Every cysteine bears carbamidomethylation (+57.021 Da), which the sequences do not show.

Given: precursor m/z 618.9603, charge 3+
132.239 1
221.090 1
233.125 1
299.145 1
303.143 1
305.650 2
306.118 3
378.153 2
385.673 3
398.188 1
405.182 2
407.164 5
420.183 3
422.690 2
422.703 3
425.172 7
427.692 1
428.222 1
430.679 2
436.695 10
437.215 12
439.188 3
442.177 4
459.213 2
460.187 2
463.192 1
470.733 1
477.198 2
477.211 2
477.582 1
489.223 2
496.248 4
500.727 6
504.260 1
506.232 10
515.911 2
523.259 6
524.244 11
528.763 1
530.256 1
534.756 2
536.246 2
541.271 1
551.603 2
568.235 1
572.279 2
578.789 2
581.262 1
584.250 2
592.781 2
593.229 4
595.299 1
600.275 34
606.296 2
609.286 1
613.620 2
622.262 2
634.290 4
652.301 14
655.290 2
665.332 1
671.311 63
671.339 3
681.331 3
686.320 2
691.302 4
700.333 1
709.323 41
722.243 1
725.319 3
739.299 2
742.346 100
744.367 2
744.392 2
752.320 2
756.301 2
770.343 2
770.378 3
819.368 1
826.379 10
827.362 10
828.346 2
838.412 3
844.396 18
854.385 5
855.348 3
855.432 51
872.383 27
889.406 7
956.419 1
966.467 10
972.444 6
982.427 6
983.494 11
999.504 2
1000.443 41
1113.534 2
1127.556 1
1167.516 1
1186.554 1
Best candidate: ADHTVQGYQIAAYFDR
Reliability: secure
Mods: none
Error: -5.7 ppm
Cleavages seen: 10 of 15
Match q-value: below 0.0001
Neutral mass: 1853.859 Da
Order taken from the database: A1-T4, F14-R16
Labelled peaks: 221.090 = int(GY); 306.118 = b3-H2O; 407.164 = b4-H2O; 420.183 = y3-NH3; 425.172 = b4; 427.692 = b8-H2O 2+; 428.222 = y7 2+; 436.695 = b8 2+; 437.215 = y3; 496.248 = a5; 500.727 = b9 2+; 506.232 = b5-H2O; 524.244 = b5; 592.781 = b11 2+; 600.275 = y4; 634.290 = b6-H2O; 652.301 = b6; 671.311 = y5; 681.331 = a7; 709.323 = b7; 725.319 = y6-NH3; 742.346 = y6; 838.412 = y7-NH3; 844.396 = a8; 854.385 = b8-H2O; 855.348 = b8-NH3; 855.432 = y7; 872.383 = b8; 966.467 = y8-NH3; 972.444 = a9; 982.427 = b9-H2O; 983.494 = y8; 1000.443 = b9; 1113.534 = b10; 1186.554 = y10-NH3

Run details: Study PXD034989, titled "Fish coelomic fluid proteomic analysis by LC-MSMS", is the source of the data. The study characterises the proteome of rainbow trout coelomic fluid and looks for proteins that explain why salmonid eggs stay viable after ovulation. Coelomic fluid from three salmonid species was compared with ovarian fluid from non-salmonid fishes. Rainbow trout coelomic fluid was also fractionated by gel filtration and anion exchange, and the fractions that preserved egg viability were analysed. Cleaved with trypsin. The instrument used was timsTOF Pro.